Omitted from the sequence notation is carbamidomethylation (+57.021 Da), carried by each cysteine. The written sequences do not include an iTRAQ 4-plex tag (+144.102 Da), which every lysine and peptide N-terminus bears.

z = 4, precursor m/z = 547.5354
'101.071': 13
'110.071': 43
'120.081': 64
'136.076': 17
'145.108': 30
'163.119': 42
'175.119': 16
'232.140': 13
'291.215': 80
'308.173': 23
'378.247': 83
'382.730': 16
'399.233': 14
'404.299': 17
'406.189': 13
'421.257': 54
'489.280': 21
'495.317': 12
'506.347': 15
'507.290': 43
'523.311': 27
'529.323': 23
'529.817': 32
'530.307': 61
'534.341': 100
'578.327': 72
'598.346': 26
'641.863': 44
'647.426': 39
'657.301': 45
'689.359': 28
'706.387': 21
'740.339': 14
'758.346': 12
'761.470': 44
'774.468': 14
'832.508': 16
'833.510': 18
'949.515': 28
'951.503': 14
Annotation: imm. Q (101.071); imm. H (110.071); imm. F (120.081); imm. Y (136.076); whole tag (145.108); y1 (291.215); b1 (308.173); y8^3 (399.233); y2 (404.299); y7^2 (529.817); y8^2 (598.346); y9^2 (641.863); b4 (657.301); y10-H2O^2 (706.387); b5-H2O (740.339); b5 (758.346); y5 (774.468)
Putative peptide: YSFDTFSHQRPCLLK (prob. 99%)
Mods: only the fixed ones | Molecular formula: C94[13C]6H151N25[15N]2O26S | Monoisotopic mass: 2186.1186 Da | Mass error: -2.8 ppm | Intensity explained: 39%

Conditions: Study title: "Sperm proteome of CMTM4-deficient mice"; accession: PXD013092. The sample comes from Mus musculus. Sample conditions: material: sperm; itraq mix: Cmtm4 knockout and wild type. Cleaved with trypsin. Data were collected on Q Exactive.